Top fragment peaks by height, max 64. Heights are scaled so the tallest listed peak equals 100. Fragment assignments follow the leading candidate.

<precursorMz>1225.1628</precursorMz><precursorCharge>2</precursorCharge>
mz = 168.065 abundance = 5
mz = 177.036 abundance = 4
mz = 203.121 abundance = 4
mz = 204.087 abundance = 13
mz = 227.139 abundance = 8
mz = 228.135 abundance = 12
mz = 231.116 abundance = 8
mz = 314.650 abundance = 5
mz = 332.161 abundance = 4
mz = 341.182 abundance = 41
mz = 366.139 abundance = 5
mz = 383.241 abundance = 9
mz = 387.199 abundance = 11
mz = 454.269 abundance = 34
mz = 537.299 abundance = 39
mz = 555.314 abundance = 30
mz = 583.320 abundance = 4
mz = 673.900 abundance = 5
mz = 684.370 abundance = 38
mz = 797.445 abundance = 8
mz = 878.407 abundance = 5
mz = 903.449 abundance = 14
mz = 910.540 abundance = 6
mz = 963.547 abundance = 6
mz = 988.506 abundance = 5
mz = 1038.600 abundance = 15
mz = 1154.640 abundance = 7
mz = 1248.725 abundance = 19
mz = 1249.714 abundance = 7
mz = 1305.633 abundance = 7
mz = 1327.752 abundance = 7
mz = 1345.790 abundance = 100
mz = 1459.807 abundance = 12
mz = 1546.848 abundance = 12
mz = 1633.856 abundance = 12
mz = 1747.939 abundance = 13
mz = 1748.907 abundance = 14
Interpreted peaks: 1345.790 [y13], 341.182 [b3], 537.299 [b5-H2O], 684.370 [y6], 454.269 [b4], 555.314 [b5], 1248.725 [y12], 1038.600 [y10], 903.449 [b8], 1748.907 [b17-NH3], 1747.939 [y17], 228.135 [internal LN], 1459.807 [y14], 1546.848 [y15], 383.241 [y3], 797.445 [y7], 227.139 [b2], 1327.752 [y13-H2O], 963.547 [y9-H2O], 910.540 [y8], 583.320 [y5]
Ranked matches: {"(ac)-ALNLTFNSSNPPLGALLTAEHVK": "high"}
Modifications: acetylation on the N-terminus; Molecular formula: C110H177N29O34; Bond coverage: 15 of 22; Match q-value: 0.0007; Source protein: Bifunctional glutamate/proline--tRNA ligase (eprs1, A0A8M3ARK1); Residues: 2-24; Order taken from the database: A1-L2, N7-S8, P12-L13, G14-A15, A19-E20, H21-K23

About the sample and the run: The biological source of the sample is Danio rerio. The study asks how Notch signaling affects bone regeneration after mandibular injury in zebrafish, using pharmacological Notch inhibition and conditional transgenic Notch stimulation. Proteomics of the regenerating mandible tissue was used to examine how Notch shapes the metabolic landscape of the callus. Sample details: material: regenerating mandible tissue. Enzymatic digestion was performed using trypsin. Mass spectrometer: Q Exactive HF. Processing: isotope clusters collapsed and converted to charge 1; other peaks left as measured.